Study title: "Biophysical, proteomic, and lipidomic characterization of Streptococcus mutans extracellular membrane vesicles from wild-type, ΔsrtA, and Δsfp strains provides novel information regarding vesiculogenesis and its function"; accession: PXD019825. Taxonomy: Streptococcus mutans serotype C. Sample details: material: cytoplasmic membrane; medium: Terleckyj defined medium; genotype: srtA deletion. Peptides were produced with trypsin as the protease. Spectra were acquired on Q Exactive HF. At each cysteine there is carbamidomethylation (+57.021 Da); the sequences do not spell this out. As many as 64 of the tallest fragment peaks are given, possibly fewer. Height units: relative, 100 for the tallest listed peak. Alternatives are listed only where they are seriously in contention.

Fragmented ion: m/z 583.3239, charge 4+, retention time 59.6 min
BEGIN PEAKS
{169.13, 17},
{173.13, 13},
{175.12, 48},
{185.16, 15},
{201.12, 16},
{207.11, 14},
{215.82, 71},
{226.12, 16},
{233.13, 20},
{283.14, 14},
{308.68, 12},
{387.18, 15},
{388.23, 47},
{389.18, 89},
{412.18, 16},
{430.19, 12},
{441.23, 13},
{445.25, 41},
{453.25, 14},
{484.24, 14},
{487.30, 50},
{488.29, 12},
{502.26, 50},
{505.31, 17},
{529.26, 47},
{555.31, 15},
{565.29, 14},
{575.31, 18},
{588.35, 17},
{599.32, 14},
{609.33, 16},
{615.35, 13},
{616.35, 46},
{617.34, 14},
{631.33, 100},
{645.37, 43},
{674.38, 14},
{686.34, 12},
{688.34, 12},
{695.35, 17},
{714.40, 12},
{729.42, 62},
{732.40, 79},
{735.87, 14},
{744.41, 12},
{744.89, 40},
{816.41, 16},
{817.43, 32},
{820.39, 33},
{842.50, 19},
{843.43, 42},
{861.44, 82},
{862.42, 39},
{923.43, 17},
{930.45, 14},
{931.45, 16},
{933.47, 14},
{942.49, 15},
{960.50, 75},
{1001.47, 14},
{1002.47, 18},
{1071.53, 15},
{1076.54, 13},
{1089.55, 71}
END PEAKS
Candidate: KVPYQLIVGDKEVESGTVNVR
Match confidence: 0.99
Calculated mass: 2329.2642 Da | Explained intensity: 55% | Protein match: Threonine--tRNA ligase (thrS, A0AAX1K2R5) | Precursor neutral mass: 2329.266 Da | Residues the ladder does not order: K1-Q5, G9-D10, N19-V20
Assigned peaks: [(173.13, "internal-TV-CO"), (175.12, "y1"), (201.12, "internal-TV"), (308.68, "b5²⁺"), (388.23, "y3"), (389.18, "internal-PYQ"), (430.19, "internal-GDKE"), (487.30, "y4"), (502.26, "internal-PYQL"), (588.35, "y5"), (599.32, "b5-NH3"), (609.33, "y11²⁺"), (615.35, "internal-PYQLI"), (616.35, "b5"), (645.37, "y6"), (686.34, "y13-H2O²⁺"), (695.35, "y13²⁺"), (729.42, "b6"), (732.40, "y7"), (735.87, "y14-H2O²⁺"), (744.89, "y14²⁺"), (843.43, "y8-H2O"), (861.44, "y8"), (942.49, "y9-H2O"), (960.50, "y9"), (1089.55, "y10")]